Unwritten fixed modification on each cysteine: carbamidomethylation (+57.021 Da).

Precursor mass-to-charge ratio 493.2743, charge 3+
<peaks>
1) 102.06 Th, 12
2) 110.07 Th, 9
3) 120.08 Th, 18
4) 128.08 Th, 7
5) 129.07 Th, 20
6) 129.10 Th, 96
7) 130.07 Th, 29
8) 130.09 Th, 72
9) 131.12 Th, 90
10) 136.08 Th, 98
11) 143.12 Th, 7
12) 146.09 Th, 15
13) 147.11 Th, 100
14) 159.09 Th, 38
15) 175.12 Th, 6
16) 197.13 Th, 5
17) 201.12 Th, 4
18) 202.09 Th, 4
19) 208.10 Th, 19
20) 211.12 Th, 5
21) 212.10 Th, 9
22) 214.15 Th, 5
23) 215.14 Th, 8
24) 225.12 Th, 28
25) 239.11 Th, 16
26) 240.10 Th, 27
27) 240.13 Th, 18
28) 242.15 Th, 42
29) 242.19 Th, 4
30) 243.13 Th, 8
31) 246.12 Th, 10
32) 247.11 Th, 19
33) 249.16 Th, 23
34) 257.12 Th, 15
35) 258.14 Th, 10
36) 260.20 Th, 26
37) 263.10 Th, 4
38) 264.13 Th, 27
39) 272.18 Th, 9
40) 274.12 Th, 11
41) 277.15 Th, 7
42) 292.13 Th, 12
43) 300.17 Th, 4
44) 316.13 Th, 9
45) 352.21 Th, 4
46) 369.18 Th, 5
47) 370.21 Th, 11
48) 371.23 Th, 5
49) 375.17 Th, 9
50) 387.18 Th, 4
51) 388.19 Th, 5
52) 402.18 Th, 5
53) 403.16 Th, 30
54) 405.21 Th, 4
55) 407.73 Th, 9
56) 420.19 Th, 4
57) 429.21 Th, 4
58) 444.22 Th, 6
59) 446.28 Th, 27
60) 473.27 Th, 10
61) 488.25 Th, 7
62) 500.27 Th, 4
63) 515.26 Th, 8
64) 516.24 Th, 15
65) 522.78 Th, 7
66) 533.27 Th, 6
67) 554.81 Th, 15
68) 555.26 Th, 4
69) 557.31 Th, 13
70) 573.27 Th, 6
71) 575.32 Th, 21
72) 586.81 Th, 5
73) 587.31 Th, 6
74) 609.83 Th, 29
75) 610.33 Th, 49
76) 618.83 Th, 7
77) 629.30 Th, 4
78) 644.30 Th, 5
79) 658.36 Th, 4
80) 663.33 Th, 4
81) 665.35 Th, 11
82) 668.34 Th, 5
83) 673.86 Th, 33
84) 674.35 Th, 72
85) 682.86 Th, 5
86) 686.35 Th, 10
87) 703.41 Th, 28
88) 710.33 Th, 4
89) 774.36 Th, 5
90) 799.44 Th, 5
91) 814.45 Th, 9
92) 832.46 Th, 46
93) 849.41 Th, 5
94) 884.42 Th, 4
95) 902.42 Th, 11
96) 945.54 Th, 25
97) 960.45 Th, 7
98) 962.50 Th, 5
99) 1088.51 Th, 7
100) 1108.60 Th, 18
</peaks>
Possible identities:
* LQQYIEKEWIK (prob. 99%)
PTMs: none
Explained intensity: 69%
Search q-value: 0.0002
Source protein: DUF1911 domain-containing protein (Cthe_1196, A3DEP9)
Species: Acetivibrio thermocellus
Annotated peaks: 147.11: y1, 136.08: Imm-Y, 129.10: y1-H2O, 674.35: y10-NH3^2, 130.09: y1-NH3, 610.33: y9-NH3^2, 832.46: y6, 242.15: b2, 159.09: Imm-W, 673.86: y10-H2O^2, 609.83: y9-H2O^2, 703.41: y5, 225.12: b2-NH3, 264.13: QY-CO internal, 446.28: y3, 260.20: y2, 945.54: y7, 249.16: YI-CO internal, 575.32: y4, 240.13: EK-H2O internal, 1108.60: y8, 554.81: y8^2, 516.24: b4-NH3, 257.12: QQ internal, 557.31: y4-H2O, 102.06: Imm-E, 292.13: QY internal, 370.21: b3, 473.27: y7^2, 258.14: EK internal, 316.13: EW internal, 272.18: WI-CO internal, 407.73: y6-H2O^2, 814.45: y6-H2O, 243.13: IE internal, 215.14: IE-CO internal, 515.26: b4-H2O, 618.83: y9^2, 277.15: YI internal, 444.22: KEW internal, 573.27: EKEW internal, 533.27: b4, 682.86: y10^2, 214.15: a2, 371.23: IEK internal, 300.17: WI internal, 405.21: QYI internal, 242.19: y2-H2O, 352.21: y5^2, 420.19: QQY internal, 500.27: IEKE internal, 429.21: EWI internal

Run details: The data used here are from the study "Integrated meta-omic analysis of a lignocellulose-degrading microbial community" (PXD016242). Experimental condition: organism: SEM1b microbial consortium (Ruminiclostridium thermocellum, Coprothermobacter proteolyticus, Methanothermobacter thermautotrophicus and others); material: cells from culture; medium: spruce cellulose medium; time: 23 h. Enzymatic digestion was performed using trypsin. Fragmentation was carried out by HCD, with Q Exactive as the instrument.